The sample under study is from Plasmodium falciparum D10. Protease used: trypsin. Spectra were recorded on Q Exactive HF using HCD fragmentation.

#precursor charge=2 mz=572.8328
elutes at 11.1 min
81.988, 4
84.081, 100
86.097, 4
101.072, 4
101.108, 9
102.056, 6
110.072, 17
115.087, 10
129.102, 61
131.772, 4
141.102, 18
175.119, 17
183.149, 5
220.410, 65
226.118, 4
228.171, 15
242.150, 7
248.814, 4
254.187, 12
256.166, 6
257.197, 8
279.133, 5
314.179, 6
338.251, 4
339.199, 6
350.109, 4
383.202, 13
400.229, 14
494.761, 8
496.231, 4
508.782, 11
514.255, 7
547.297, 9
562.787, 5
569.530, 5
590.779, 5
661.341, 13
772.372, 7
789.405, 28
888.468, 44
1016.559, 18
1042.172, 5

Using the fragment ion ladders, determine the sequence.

Given a precursor m/z of 572.8328 and a charge of 2+, the neutral mass equals 1143.651 Da.

The y ions, taken from the C-terminus, build up from water plus a proton (19.018):
y1 175.119: +156.101 = R
y3 400.229: +225.110 = a gap (could be P + Q, in either order)
y4 547.297: +147.068 = F
y5 661.341: +114.044 = N
y6 789.405: +128.064 = Q
y7 888.468: +99.063 = V
y8 1016.559: +128.091 = K
From the last y ion to the intact peptide (MH+): 128.10 = K

Together the steps give KKVQNF[225.110]R, with each open stretch written as its mass.

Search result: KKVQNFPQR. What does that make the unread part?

The gap of 225.110 is PQ, calculated 225.111.
Its calculated mass is 1143.651 Da, and the precursor gives 1143.651.

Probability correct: 99%
Marked peaks: 84.081: immonium K-NH3, 101.072: immonium Q, 101.108: a1+, 175.119: y1+, 257.197: b2+, 338.251: b3-H2O+, 383.202: y3-NH3+, 400.229: y3+, 508.782: y8++, 547.297: y4+, 661.341: y5+, 772.372: y6-NH3+, 789.405: y6+, 888.468: y7+, 1016.559: y8+